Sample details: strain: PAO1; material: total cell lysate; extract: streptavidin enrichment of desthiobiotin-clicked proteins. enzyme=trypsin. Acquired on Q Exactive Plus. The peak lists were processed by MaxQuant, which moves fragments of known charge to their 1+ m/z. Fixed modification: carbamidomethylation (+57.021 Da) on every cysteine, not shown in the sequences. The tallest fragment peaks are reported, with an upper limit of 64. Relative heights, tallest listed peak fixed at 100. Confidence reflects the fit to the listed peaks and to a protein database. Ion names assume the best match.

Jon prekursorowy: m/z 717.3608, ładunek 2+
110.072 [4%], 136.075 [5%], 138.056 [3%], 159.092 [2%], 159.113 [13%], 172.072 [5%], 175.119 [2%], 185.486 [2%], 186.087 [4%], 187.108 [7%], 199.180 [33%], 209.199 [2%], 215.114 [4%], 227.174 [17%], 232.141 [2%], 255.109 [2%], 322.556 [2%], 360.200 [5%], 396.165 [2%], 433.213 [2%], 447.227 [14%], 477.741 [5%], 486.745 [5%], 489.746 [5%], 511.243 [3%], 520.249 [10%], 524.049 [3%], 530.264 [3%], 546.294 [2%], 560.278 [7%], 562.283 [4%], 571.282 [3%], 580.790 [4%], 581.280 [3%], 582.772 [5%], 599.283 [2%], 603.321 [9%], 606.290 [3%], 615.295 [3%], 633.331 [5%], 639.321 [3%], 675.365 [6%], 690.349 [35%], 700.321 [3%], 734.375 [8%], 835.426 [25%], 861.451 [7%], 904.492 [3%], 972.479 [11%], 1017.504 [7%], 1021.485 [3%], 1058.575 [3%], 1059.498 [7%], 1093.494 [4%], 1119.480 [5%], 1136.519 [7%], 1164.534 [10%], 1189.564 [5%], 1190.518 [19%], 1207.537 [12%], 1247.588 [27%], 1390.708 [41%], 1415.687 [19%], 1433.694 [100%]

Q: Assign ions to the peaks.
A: y1 175.119 | y2 232.141 | y4 360.200 | y5 447.227 | y6 546.294 | y7 603.321 | y8 690.349 | y9 861.451 | y10 1021.485 | y10^2+ 511.243 | y11 1136.519 | y12 1207.537 | b2 227.174 | y2-17 215.114 | y11-17 1119.480 | y12-17 1190.518 | a2 199.180 | GAG internal 186.087

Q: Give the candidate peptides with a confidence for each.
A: LIADCK[Carbamyl]SGVSGAGR (0.90)

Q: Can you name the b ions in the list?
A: b2.